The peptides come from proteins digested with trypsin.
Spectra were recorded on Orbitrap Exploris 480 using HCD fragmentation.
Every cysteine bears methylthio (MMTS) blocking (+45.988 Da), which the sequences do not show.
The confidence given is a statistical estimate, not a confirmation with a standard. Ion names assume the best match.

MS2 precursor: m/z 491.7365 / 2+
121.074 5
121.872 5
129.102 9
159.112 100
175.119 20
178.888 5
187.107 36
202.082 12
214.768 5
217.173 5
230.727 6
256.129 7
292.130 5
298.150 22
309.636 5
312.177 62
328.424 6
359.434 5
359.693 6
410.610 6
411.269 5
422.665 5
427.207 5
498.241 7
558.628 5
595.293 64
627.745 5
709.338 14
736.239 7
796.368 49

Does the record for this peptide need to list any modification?
No.

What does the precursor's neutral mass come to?
A neutral mass of 981.458 Da follows from (m/z − 1.00728) × 2.

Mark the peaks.
159.112  a2
175.119  y1
187.107  b2
202.082  internal SN
256.129  b3-H2O
298.150  y5++
312.177  y2
427.207  y3
498.241  y4
595.293  y5
709.338  y6
796.368  y7

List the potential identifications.
SVSNPADHR
How sure: 99%

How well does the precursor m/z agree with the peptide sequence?
The error is -4.4 ppm, given a calculated m/z of 491.7387.

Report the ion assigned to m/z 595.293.
The signal at m/z 595.293 corresponds to y5, namely the last 5 residues (PADHR), charge 1+.

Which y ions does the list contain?
y1, y2, y3, y4, y5, y6 and y7.

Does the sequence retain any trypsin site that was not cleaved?
The peptide contains none.